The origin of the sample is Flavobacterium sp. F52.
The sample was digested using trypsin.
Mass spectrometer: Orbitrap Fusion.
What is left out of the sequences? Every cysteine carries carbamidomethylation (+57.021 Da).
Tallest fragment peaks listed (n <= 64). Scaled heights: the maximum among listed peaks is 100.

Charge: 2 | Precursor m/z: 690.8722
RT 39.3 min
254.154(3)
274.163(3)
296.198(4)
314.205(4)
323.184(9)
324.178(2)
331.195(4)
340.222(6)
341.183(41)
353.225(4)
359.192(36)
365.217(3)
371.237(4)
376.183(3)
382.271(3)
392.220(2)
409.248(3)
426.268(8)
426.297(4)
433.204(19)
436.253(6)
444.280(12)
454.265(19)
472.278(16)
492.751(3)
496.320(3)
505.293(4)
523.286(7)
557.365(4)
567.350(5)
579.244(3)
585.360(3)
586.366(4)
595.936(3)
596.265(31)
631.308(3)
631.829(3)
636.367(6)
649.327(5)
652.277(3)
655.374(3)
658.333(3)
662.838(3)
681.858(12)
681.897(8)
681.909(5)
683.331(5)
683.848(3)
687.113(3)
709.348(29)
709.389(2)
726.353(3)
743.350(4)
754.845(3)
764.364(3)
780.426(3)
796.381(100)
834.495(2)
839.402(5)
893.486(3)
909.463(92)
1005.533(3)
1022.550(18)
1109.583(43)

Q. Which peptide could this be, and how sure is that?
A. TGLSIISLYGDNK 99%

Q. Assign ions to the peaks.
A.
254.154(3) [b3-H2O+]
274.163(3) [unknown]
296.198(4) [internal LSI-H2O]
314.205(4) [internal LSI]
323.184(9) [unknown]
324.178(2) [unknown]
331.195(4) [a4+]
340.222(6) [unknown]
341.183(41) [b4-H2O+]
353.225(4) [unknown]
359.192(36) [b4+]
365.217(3) [unknown]
371.237(4) [unknown]
376.183(3) [y3+]
382.271(3) [unknown]
392.220(2) [unknown]
409.248(3) [unknown]
426.268(8) [unknown]
426.297(4) [unknown]
433.204(19) [y4+]
436.253(6) [unknown]
444.280(12) [a5+]
454.265(19) [b5-H2O+]
472.278(16) [b5+]
492.751(3) [unknown]
496.320(3) [unknown]
505.293(4) [unknown]
523.286(7) [unknown]
557.365(4) [a6+]
567.350(5) [b6-H2O+]
579.244(3) [y5-NH3+]
585.360(3) [b6+]
586.366(4) [unknown]
595.936(3) [unknown]
596.265(31) [y5+]
631.308(3) [unknown]
631.829(3) [y12-NH3++]
636.367(6) [unknown]
649.327(5) [unknown]
652.277(3) [unknown]
655.374(3) [unknown]
658.333(3) [unknown]
662.838(3) [unknown]
681.858(12) [parent-H2O++]
681.897(8) [unknown]
681.909(5) [unknown]
683.331(5) [unknown]
683.848(3) [unknown]
687.113(3) [unknown]
709.348(29) [y6+]
709.389(2) [unknown]
726.353(3) [unknown]
743.350(4) [unknown]
754.845(3) [unknown]
764.364(3) [unknown]
780.426(3) [unknown]
796.381(100) [y7+]
834.495(2) [unknown]
839.402(5) [unknown]
893.486(3) [unknown]
909.463(92) [y8+]
1005.533(3) [y9-NH3+]
1022.550(18) [y9+]
1109.583(43) [y10+]

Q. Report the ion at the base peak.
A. The identity of the m/z 796.381 peak is y7+: the last 7 residues (SLYGDNK), charge 1+.

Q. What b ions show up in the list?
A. b4, b5 and b6.